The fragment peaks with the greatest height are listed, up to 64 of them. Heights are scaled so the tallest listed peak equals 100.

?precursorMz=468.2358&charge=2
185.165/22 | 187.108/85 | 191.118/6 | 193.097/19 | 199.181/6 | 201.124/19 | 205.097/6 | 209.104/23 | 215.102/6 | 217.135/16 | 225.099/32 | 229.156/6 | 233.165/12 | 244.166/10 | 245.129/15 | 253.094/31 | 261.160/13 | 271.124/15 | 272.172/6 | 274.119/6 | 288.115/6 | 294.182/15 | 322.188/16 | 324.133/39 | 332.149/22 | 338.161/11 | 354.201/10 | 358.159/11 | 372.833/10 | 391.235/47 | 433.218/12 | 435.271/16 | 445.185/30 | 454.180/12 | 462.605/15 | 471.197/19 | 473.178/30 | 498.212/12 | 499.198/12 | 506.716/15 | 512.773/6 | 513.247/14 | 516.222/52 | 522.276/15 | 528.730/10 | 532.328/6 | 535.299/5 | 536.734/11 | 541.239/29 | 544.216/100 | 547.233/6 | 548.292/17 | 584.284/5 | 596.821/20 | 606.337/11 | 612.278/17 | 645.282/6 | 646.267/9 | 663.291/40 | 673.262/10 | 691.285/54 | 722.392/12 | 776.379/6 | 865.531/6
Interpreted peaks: {"b4+": 473.178, "b5+ +A": 544.216, "b6+ +F": 691.285, "b6-H2O+": 673.262, "a2+": 193.097, "a4+": 445.185, "a5+": 516.222, "a6+": 663.291}
Suggested sequence: GYDHAFLL
Reliability: 0.35

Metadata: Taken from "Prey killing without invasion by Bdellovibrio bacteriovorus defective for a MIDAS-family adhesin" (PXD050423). The sample: organism: Escherichia coli prey with Bdellovibrio bacteriovorus predator; strain: B. bacteriovorus HD100 Δbd0875 on E. coli S17-1; material: empty bdelloplasts enriched by Percoll gradient; genotype: predator deletion of bd0875 (MIDAS adhesin). The peptides result from digestion with trypsin. Mass spectrometer: Q Exactive. Fragmentation method: HCD.